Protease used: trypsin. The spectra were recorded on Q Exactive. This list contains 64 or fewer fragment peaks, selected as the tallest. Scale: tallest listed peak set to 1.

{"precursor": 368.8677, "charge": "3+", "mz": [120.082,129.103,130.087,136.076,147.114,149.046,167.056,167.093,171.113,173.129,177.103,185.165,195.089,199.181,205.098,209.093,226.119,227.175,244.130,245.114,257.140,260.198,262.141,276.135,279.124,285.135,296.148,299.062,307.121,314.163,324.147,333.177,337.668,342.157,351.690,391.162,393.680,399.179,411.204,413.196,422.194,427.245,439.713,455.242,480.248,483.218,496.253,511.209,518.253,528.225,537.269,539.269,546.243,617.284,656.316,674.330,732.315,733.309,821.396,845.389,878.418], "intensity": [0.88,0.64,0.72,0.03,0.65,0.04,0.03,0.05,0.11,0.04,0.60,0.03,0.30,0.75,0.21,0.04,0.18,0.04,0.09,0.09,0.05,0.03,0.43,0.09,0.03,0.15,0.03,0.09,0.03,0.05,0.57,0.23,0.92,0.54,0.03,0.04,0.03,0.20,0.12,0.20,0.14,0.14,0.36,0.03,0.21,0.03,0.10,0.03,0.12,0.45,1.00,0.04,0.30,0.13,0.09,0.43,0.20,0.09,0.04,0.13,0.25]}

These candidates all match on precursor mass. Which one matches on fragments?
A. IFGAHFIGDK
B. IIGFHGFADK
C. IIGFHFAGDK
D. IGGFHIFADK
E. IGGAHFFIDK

It's B: IIGFHGFADK.

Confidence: very strong
Matched peaks: {"immonium F": 120.082, "y(1)-H2O": 129.103, "y(1)-NH3": 130.087, "y(1)": 147.114, "y(3)++": 167.093, "internal IG": 171.113, "internal GF-CO": 177.103, "internal HG": 195.089, "a(2)": 199.181, "internal GF": 205.098, "b(2)": 227.175, "y(2)-H2O": 244.130, "y(2)-NH3": 245.114, "internal FH-CO": 257.140, "y(2)": 262.141, "internal GFA": 276.135, "internal FH": 285.135, "y(3)": 333.177, "y(6)++": 337.668, "internal GFH": 342.157, "internal GFAD": 391.162, "internal GFHG": 399.179, "y(7)++": 411.204, "internal HGFA": 413.196, "y(8)++": 439.713, "internal IGFH": 455.242, "y(4)": 480.248, "y(9)++": 496.253, "y(5)": 537.269, "y(6)-H2O": 656.316, "y(6)": 674.330, "y(7)": 821.396, "y(8)": 878.418}